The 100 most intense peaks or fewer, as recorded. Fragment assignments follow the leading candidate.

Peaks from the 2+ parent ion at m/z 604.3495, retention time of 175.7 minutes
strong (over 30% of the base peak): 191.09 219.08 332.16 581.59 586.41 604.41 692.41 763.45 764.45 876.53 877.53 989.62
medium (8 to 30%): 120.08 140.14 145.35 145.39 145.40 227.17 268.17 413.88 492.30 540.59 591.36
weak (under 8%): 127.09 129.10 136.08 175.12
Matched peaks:
| m/z | ion |
|---|---|
| 492.30 | y4 |
| 591.36 | y5 +V |
| 692.41 | y6 +T |
| 763.45 | y7 +A |
| 876.53 | y8 +L |
| 989.62 | y9 +L |
| 219.08 | b2 +M[Oxidation]A |
| 332.16 | b3 +L |
| 268.17 | b3-CH4SO |
| 191.09 | a2 |
| 227.17 | internal-LL |
| 120.08 | immonium F |
| 764.45 | y7 isotope |
| 877.53 | y8 isotope |
Possible peptides:
  M[Oxidation]ALLATVLGRF (confidence 0.99)
Molecular formula: C55H94N14O14S | Precursor error: +4.1 ppm

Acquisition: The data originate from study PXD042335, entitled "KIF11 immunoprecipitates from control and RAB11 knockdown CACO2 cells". This sample is of Homo sapiens origin. Sample details: strain: Caco2; material: cell lysate immunoprecipitate; genotype: control; treatment: anti-KIF11 immunoprecipitation. Proteins were subjected to digestion with trypsin. Which instrument and fragmentation? Q Exactive HF and HCD.